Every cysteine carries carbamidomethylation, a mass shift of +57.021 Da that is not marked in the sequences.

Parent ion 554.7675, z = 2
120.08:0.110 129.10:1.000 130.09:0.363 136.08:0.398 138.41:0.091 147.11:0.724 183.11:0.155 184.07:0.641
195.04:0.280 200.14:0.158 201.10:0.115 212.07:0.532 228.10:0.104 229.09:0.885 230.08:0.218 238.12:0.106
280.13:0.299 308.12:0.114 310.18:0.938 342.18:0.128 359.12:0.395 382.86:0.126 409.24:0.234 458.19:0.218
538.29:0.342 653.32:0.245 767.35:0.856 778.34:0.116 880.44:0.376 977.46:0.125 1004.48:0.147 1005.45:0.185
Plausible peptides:
1. NNINDEVYK | very strong, 99%
Mods: none | Elemental formula: C47H73N13O18 | Monoisotopic mass: 1107.5197 Da | Error: +0.7 ppm | Backbone bonds with an ion: 7 of 8 | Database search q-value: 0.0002 | Precursor neutral mass: 1107.520 Da
Labelled peaks: y1-H2O at 129.10; y2 at 310.18; b2 at 229.09; y6 at 767.35; y1 at 147.11; b2-NH3 at 212.07; Imm-Y at 136.08; int(NDE) at 359.12; y7 at 880.44; y1-NH3 at 130.09; y4 at 538.29; y5 at 653.32; y3 at 409.24; int(NDEV) at 458.19; int(ND) at 230.08; b3 at 342.18; y8-NH3 at 977.46; a2 at 201.10

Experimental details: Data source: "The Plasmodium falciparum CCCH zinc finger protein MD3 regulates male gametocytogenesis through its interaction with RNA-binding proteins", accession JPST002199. BioID proximity labelling in gametocytes, streptavidin enrichment of biotinylated proteins, then LC-MS/MS proteomics. Conditions of this sample: organism: Plasmodium falciparum. Digested with trypsin. Ions fragmented via HCD.